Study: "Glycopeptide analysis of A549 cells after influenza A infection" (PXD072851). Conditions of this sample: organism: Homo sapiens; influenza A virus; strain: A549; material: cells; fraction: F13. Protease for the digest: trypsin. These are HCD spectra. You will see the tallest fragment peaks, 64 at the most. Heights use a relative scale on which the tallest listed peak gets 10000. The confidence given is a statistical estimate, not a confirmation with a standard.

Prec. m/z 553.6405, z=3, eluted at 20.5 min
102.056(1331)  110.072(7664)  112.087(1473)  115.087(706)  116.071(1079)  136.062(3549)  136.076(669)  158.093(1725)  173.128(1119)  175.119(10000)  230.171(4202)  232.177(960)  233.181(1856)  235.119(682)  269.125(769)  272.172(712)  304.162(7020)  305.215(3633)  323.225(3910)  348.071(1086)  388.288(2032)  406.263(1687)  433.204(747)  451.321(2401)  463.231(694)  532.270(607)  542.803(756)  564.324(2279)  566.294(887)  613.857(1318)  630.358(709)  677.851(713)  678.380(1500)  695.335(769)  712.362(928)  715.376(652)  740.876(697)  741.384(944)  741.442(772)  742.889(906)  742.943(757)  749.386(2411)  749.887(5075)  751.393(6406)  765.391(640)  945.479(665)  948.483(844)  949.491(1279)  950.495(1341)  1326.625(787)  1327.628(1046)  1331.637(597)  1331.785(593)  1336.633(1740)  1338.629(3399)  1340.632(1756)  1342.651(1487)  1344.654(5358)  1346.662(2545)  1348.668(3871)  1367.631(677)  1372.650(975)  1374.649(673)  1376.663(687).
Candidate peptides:
- [TMTpro]-TC[Carbamidomethyl]EK[TMTpro]VEER (firm)
Theoretical neutral mass: 1657.8955 Da | Precursor error: +2.5 ppm | Backbone bonds with an ion: 7 of 7 | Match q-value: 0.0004 | Taxon: Homo sapiens | Precursor neutral mass: 1657.900 Da | Residues the ladder does not order: none
Ion assignments:
mz,ion
175.119,y1
304.162,y2
305.215,whole tag
564.324,b4(2+)
158.093,y1-17
406.263,b1
678.380,b6(2+)
112.087,immonium R-17
102.056,immonium E
613.857,b5(2+)
566.294,b2
695.335,b3
433.204,y3
532.270,y4